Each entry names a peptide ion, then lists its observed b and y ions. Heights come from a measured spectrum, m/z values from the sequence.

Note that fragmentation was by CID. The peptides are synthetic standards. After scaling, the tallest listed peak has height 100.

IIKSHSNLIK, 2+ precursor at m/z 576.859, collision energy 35
227.175 7 b2
260.197 4 y2
290.184 1 b5^2
355.270 3 b3
356.211 2 y6^2
373.281 3 y3
390.722 3 b7^2
399.727 2 y7^2
442.302 9 b4
447.264 6 b8^2
463.775 100 y8^2
487.324 6 y4
503.806 18 b9^2
520.317 27 y9^2
579.361 1 b5
666.393 3 b6
711.415 21 y6
780.436 11 b7
798.447 58 y7
893.520 8 b8
926.542 34 y8
1006.604 26 b9
1039.626 1 y9

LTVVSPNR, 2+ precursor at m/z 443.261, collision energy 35
175.119 4 y1
215.139 33 b2
237.127 1 y4^2
289.162 1 y2
314.207 11 b3
336.195 16 y6^2
386.215 33 y3
386.719 33 y7^2
413.276 41 b4
473.247 91 y4
500.308 12 b5
572.315 90 y5
597.361 1 b6
671.383 100 y6
711.404 1 b7
772.431 7 y7

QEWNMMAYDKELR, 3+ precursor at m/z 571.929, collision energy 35
175.119 2 y1
209.126 1 y3^2
258.108 6 b2
273.174 7 y4^2
288.203 33 y2
330.687 6 y5^2
412.219 28 y6^2
417.246 5 y3
444.188 2 b3
447.738 50 y7^2
513.258 97 y8^2
545.341 5 y4
558.231 5 b4
578.778 41 y9^2
635.800 78 y10^2
649.271 1 b10^2
660.367 4 y5
689.271 1 b5
713.792 6 b11^2
728.839 100 y11^2
770.334 2 b12^2
793.361 2 y12^2
820.312 1 b6
823.431 3 y6
891.349 1 b7
894.468 4 y7
1025.508 1 y8

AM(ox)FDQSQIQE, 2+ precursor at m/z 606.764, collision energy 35
219.080 6 b2
276.119 56 y2
366.148 18 b3
389.203 58 y3
481.175 24 b4
517.262 45 y4
609.234 11 b5
696.266 32 b6
732.352 31 y6
824.324 94 b7
847.379 20 y7
937.408 100 b8
994.448 2 y8
1065.467 78 b9

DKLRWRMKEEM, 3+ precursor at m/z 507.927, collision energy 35
150.058 4 y1
244.129 1 b2
257.161 1 b4^2
279.101 1 y2
334.143 1 y5^2
357.213 1 b3
408.144 6 y3
412.194 1 y6^2
428.251 6 b6^2
493.771 7 b7^2
513.314 1 b4
536.238 1 y4
557.819 18 b8^2
583.284 3 y8^2
622.340 26 b9^2
639.826 20 y9^2
667.279 2 y5
686.861 100 b10^2
699.394 1 b5
703.873 1 y10^2
823.380 1 y6
855.495 1 b6
986.535 1 b7
1009.459 1 y7
1114.630 1 b8

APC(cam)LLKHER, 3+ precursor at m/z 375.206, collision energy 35
169.097 4 b2
175.119 5 y1
221.114 22 y3^2
285.161 2 y4^2
304.162 4 y2
329.128 3 b3
341.703 5 y5^2
342.199 5 b6^2
398.245 9 y6^2
410.729 1 b7^2
441.220 14 y3
442.212 6 b4
475.250 5 b8^2
478.261 56 y7^2
526.787 100 y8^2
555.296 6 b5
569.315 1 y4
682.399 1 y5
683.391 3 b6
795.484 1 y6

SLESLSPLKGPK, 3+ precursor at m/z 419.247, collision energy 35
147.113 1 y1
201.123 11 b2
215.145 1 y4^2
244.166 1 y2
301.187 1 y3
320.213 1 y6^2
330.166 1 b3
363.729 2 y7^2
420.271 1 y8^2
429.282 1 y4
463.787 9 y9^2
478.277 1 b9^2
506.787 1 b10^2
528.308 100 y10^2
542.366 1 y5
555.314 1 b11^2
584.850 2 y11^2
617.314 1 b6
639.419 1 y6
714.367 1 b7
726.451 1 y7
827.451 1 b8
839.535 1 y8
1012.567 1 b10

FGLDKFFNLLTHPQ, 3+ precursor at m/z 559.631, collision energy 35
191.098 1 y3^2
205.097 8 b2
241.622 1 y4^2
244.129 24 y2
281.155 1 b5^2
298.164 3 y5^2
318.181 5 b3
354.689 4 b6^2
354.706 4 y6^2
381.188 7 y3
411.727 5 y7^2
428.224 2 b7^2
433.208 11 b4
482.236 100 y4
485.245 20 b8^2
485.261 20 y8^2
541.787 33 b9^2
561.303 1 b5
595.320 87 y5
598.329 20 b10^2
622.843 9 y10^2
648.853 4 b11^2
680.356 44 y11^2
708.372 37 b6
708.404 37 y6
717.382 27 b12^2
736.898 78 y12^2
765.409 71 y13^2
765.909 71 b13^2
822.447 10 y7
855.440 9 b7
969.483 16 b8
969.515 16 y8
1082.567 11 b9
1116.584 1 y9
1195.651 1 b10
1296.699 1 b11

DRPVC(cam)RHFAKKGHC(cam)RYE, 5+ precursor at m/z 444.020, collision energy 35
148.060 5 y1
185.098 1 b3^2
234.116 1 y3^2
234.632 1 b4^2
255.443 11 y5^3
262.134 1 b6^3
272.135 8 b2
307.821 15 b7^3
311.124 5 y2
314.131 9 y4^2
317.148 5 y7^3
356.843 13 b8^3
359.847 4 y8^3
369.188 23 b3
380.522 17 b9^3
382.661 19 y5^2
383.526 17 y9^3
392.698 25 b6^2
411.172 22 y6^2
423.221 32 b10^3
432.549 100 y10^3
465.919 14 b11^3
467.225 18 y3
468.257 9 b4
475.219 36 y7^2
478.235 24 y11^3
484.926 12 b12^3
530.613 37 b13^3
534.761 27 b8^2
539.267 70 y8^2
570.280 14 b9^2
574.785 56 y9^2
583.612 30 y13^3
583.956 30 b14^3
616.635 6 y14^3
627.255 47 y4
628.287 18 b5
634.327 9 b10^2
635.990 2 b15^3
648.319 17 y10^2
690.344 1 b16^3
698.375 1 b11^2
716.849 2 y11^2
764.314 3 y5
784.388 5 b6
795.415 1 b13^2
821.336 12 y6
921.447 1 b7
924.449 1 y14^2
949.431 3 y7
953.481 1 b15^2
972.975 1 y15^2
1077.526 1 y8
1295.631 1 y10

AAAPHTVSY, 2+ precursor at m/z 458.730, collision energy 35
143.081 18 b2
182.081 51 y1
214.119 24 b3
269.113 66 y2
275.143 1 b6^2
303.648 1 y5^2
311.171 2 b4
324.677 1 b7^2
352.174 1 y6^2
368.182 13 y3
368.193 13 b8^2
387.693 100 y7^2
423.211 15 y8^2
448.230 5 b5
469.229 1 y4
549.278 3 b6
606.288 6 y5
648.346 74 b7
703.341 83 y6
735.378 81 b8
774.378 90 y7
845.415 3 y8

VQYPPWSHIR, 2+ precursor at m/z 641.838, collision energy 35
228.134 20 b2
288.203 7 y2
391.198 25 b3
398.217 10 y6^2
425.262 9 y3
446.743 72 y7^2
488.250 4 b4
498.240 4 b8^2
512.294 17 y4
528.275 67 y8^2
585.303 22 b5
592.304 11 y9^2
698.373 3 y5
771.382 8 b6
795.426 21 y6
858.414 3 b7
892.479 100 y7
995.473 3 b8
1055.542 35 y8
1108.557 7 b9
1183.601 1 y9